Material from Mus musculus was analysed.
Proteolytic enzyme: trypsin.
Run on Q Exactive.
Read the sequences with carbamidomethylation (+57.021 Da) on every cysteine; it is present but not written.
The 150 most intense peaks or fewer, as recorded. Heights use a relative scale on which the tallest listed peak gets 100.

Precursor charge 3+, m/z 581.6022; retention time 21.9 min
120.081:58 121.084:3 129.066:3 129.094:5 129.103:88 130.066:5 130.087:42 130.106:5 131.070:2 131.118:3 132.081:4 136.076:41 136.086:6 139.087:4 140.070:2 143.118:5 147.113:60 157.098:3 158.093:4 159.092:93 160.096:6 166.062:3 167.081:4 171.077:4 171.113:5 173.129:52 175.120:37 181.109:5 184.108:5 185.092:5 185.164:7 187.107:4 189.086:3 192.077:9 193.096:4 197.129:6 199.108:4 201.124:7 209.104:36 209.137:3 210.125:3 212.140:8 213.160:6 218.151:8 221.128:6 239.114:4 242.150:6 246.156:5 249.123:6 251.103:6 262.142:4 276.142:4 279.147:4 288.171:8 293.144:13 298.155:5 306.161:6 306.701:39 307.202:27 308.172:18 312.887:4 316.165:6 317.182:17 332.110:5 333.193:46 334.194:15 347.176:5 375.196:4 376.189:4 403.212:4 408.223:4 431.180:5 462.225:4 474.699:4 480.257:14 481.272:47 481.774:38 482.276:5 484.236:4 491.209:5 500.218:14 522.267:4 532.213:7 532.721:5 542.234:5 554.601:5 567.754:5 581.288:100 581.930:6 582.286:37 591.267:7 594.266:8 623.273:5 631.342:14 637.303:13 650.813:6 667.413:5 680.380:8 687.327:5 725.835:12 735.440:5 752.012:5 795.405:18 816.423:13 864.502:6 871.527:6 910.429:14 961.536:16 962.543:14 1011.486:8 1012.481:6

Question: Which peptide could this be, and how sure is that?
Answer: M[+15.9949]KAHTM[+15.9949]TDDVTFWK - almost certain, 99%

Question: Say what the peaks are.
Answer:
W immonium: 159.092
y1-H2O: 129.103
y1: 147.113
F immonium: 120.081
y2: 333.193
y1-NH3: 130.087
y6: 795.405
y2 isotope: 334.194
y3: 480.257
y7: 910.429
b5++: 293.144
y5: 680.380
y8: 1011.486
b2-CH4SO: 212.140
b9++: 532.213
W immonium isotope: 160.096
y2-NH3: 316.165
y8 isotope: 1012.481
internal TDD: 332.110
y1-H2O isotope: 130.106
b3: 347.176
b11-H2O++: 623.273
internal TDDV: 431.180
b4: 484.236
b8++: 474.699
b2: 276.142
F immonium isotope: 121.084

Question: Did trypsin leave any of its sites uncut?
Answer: 1 missed, following K2.

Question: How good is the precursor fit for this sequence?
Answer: The deviation from the calculated m/z of 581.6007 is +2.5 ppm.

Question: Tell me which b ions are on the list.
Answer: b2, b3, b4, b5, b8 and b9.